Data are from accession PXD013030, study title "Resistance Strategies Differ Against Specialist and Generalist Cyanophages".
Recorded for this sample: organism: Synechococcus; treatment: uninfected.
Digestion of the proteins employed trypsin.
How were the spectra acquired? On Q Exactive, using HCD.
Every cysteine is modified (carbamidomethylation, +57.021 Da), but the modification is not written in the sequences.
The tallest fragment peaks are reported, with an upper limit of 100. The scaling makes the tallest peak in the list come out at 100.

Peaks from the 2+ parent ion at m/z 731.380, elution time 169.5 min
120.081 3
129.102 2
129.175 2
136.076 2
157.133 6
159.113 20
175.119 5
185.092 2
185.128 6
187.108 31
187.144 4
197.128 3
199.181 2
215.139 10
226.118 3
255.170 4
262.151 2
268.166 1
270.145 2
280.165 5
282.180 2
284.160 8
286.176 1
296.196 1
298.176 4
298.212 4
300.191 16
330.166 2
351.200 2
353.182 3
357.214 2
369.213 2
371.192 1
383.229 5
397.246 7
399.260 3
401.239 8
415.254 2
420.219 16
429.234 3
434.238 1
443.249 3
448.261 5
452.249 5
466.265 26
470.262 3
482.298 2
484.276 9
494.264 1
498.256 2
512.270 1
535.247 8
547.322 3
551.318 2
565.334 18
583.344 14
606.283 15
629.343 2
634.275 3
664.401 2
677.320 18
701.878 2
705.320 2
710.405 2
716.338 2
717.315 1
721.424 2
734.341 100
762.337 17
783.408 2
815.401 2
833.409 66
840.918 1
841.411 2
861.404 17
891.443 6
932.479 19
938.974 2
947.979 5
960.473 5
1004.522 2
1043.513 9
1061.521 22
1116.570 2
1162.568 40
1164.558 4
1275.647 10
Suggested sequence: SVITT[Formyl]VVGAADSASR [0.85]
Modified residues: formylation on T5
Monoisotopic mass: 1460.7471 Da
Backbone bonds with an ion: 12 of 14
Neutral mass: 1460.745 Da
Order taken from the database: S1-V2, S12-A13
Peaks accounted for: {"y8": 734.341, "y9": 833.409, "y12": 1162.568, "b2": 187.108, "y11": 1061.521, "a2": 159.113, "y10": 932.479, "y7": 677.320, "b3": 300.191, "y4": 420.219, "y6": 606.283, "int(IT)": 215.139, "y13": 1275.647, "y11-H2O": 1043.513, "y5": 535.247, "b4": 401.239, "b4-H2O": 383.229, "y1": 175.119, "int(IT-CO)": 187.144, "int(VITT[Formyl])": 443.249, "int(TT[Formyl]VV)": 429.234, "int(IT-H2O)": 197.128, "y9-H2O": 815.401, "int(TT[Formyl]V)": 330.166, "b3-H2O": 282.180, "y8-H2O": 716.338, "y2": 262.151, "b7-H2O": 710.405, "y8-NH3": 717.315, "b5-H2O": 512.270}